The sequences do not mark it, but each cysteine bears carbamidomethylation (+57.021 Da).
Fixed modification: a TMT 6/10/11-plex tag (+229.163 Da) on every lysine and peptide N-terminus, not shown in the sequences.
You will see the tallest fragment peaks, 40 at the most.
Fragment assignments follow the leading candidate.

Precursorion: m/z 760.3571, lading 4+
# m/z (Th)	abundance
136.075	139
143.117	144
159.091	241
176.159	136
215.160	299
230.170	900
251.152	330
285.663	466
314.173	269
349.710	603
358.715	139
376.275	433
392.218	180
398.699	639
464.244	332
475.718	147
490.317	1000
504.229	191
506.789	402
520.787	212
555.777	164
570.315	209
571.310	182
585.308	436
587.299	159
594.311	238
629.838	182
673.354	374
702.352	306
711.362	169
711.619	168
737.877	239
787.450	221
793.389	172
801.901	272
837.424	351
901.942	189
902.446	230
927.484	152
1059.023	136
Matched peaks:
mz,ion
376.28,y1 +K
490.32,y3 +GG
251.15,b2 2+ +RD
787.45,y6-H3PO4
629.84,y9-H3PO4 2+
673.35,y10-H3PO4 2+
737.88,y11-H3PO4 2+
801.90,y12-H3PO4 2+
837.42,y13-H3PO4 2+
901.94,y14-H3PO4 2+
1059.02,y18-H3PO4 2+
570.32,b3-H3PO4
285.66,b3-H3PO4 2+
314.17,b4-H3PO4 2+
392.22,b6-H3PO4 2+
475.72,b7-H2O 2+
927.48,b8-H3PO4
464.24,b8-H3PO4 2+
504.23,b8-H2O 2+
520.79,b9-H3PO4 2+
585.31,b10-H3PO4 2+
159.09,imm. W
230.17,tag ion
902.45,y14-H3PO4 2+ 13C
Best match: RDS(ph)GVGSGLEAQESWERLS(ph)DGGK (0.90); else RDS(ph)GVGSGLEAQES(ph)WERLSDGGK (0.10)
Mass error: +1.4 ppm; Share of listed intensity explained: 65%; Species: Homo sapiens; Neutral mass: 3037.399 Da; Order taken from the database: R1-D2, S3-D20

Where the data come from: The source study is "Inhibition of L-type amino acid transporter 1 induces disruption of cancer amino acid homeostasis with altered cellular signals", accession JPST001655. The material is from Homo sapiens. Conditions of this sample: material: biliary tract cancer cells; strain: KKU-055; time: 30 min; extract: Fe(III)-IMAC phosphopeptide enrichment. The protein sample was treated with trypsin for digestion. The peptides were measured on Q Exactive.